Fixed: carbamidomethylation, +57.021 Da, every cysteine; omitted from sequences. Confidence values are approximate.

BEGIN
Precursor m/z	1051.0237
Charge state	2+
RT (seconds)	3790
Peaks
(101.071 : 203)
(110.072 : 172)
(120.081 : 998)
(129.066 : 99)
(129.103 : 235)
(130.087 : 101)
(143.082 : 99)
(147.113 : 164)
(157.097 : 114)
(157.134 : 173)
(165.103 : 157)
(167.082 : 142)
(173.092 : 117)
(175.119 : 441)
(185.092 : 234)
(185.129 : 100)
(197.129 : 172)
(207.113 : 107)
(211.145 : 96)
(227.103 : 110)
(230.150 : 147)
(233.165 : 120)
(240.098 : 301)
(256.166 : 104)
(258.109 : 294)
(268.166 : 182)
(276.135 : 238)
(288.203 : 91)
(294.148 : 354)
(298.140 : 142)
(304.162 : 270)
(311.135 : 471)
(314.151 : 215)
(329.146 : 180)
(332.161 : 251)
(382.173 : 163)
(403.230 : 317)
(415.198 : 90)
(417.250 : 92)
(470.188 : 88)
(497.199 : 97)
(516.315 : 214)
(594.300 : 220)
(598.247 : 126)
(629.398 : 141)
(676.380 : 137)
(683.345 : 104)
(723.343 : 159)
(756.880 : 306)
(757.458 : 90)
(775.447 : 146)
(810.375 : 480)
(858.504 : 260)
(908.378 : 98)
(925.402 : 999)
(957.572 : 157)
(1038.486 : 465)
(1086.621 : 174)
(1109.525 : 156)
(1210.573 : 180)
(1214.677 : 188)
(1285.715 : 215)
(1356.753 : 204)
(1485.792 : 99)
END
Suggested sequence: EQAADTEAAQEVTQLLVER
Chance of being right: 99%
Theoretical neutral mass: 2100.0335 Da | Precursor error: -0.3 ppm | Matched intensity: 34% | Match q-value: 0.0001 | Source protein: AP-3 complex subunit delta-1 (Ap3d1, O54774) | Position in protein: 538-556 | Neutral mass: 2100.033 Da | Residues whose order the peaks leave open: E1-Q2, A4-T6
Annotation: 101.071 (Imm-Q), 175.119 (y1), 240.098 (b2-H2O), 258.109 (b2), 304.162 (y2), 311.135 (b3-H2O), 329.146 (b3), 382.173 (b4-H2O), 403.230 (y3), 497.199 (b5-H2O), 516.315 (y4), 598.247 (b6-H2O), 629.398 (y5), 757.458 (y6), 858.504 (y7), 957.572 (y8), 1086.621 (y9), 1214.677 (y10), 1285.715 (y11), 1356.753 (y12), 1485.792 (y13)

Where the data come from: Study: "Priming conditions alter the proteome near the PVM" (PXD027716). Sample organism: Mus musculus. Conditions of this sample: strain: T. gondii ME49 expressing GFP and luciferase; material: bone marrow-derived dendritic cells; treatment: Toxoplasma gondii infection; time: 2 h post-infection. Proteins were subjected to digestion with trypsin. Which instrument and fragmentation? Q Exactive HF and HCD.